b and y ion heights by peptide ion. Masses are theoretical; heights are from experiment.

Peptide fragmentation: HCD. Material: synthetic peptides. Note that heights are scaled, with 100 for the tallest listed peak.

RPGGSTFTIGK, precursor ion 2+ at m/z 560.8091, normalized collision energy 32
  147.113 37 "y1"
  204.134 100 "y2"
  254.161 2 "b2"
  317.218 24 "y3"
  352.180 3 "b7 2+"
  368.204 2 "b4"
  402.704 18 "b8 2+"
  418.266 7 "y4"
  455.236 2 "b5"
  482.759 3 "y10 2+"
  487.756 2 "b10 2+"
  556.284 11 "b6"
  703.352 25 "b7"
  804.400 59 "b8"
  867.457 1 "y9"
  917.484 40 "b9"
  964.510 6 "y10"
  974.505 26 "b10"

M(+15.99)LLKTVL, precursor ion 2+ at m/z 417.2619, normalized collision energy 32
  132.102 100 "y1"
  231.170 14 "y2"
  261.127 34 "b2"
  332.218 4 "y3"
  374.211 43 "b3"
  460.313 30 "y4"
  502.306 12 "b4"
  573.397 29 "y5"
  603.353 35 "b5"
  686.481 4 "y6"
  702.422 7 "b6"

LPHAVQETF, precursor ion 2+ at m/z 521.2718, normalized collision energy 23
  166.086 100 "y1"
  211.144 2 "b2"
  267.134 66 "y2"
  323.687 2 "b6 2+"
  348.203 4 "b3"
  388.208 13 "b7 2+"
  396.177 8 "y3"
  419.240 5 "b4"
  438.732 85 "b8 2+"
  518.309 23 "b5"
  524.235 10 "y4"
  646.367 27 "b6"
  775.410 71 "b7"
  831.400 2 "y7"
  876.457 80 "b8"
  928.452 2 "y8"

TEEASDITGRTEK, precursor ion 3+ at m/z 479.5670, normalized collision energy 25
  147.113 2 "y1"
  231.098 29 "b2"
  346.190 2 "y6 2+"
  360.140 4 "b3"
  402.732 5 "y7 2+"
  460.246 3 "y8 2+"
  503.762 13 "y9 2+"
  539.280 26 "y10 2+"
  590.326 3 "y5"
  603.802 100 "y11 2+"
  668.323 16 "y12 2+"
  691.373 6 "y6"
  804.457 2 "y7"
  1006.516 1 "y9"

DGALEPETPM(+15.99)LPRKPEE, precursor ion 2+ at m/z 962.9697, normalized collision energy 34
  148.060 1 "y1"
  173.056 23 "b2"
  244.093 100 "b3"
  357.177 22 "b4"
  374.156 10 "y3"
  486.219 7 "b5"
  502.251 3 "y4"
  556.792 14 "y9 2+"
  607.316 10 "y10 2+"
  658.352 2 "y5"
  712.348 2 "b13 2+"
  720.364 28 "y12 2+"
  755.405 31 "y6"
  813.362 2 "b8"
  868.489 8 "y7"
  905.456 1 "y16 2+"
  1015.524 2 "y8"
  1112.577 24 "y9"
  1213.625 6 "y10"
  1342.667 2 "y11"
  1439.720 14 "y12"

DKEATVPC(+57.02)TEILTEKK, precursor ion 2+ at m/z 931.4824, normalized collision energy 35
  147.113 15 "y1"
  244.129 23 "b2"
  275.208 14 "y2"
  373.172 28 "b3"
  444.209 14 "b4"
  505.298 19 "y4"
  545.257 11 "b5"
  609.824 9 "y10 2+"
  618.382 20 "y5"
  644.325 16 "b6"
  731.466 8 "y6"
  1218.640 100 "y10"
  1317.708 9 "y11"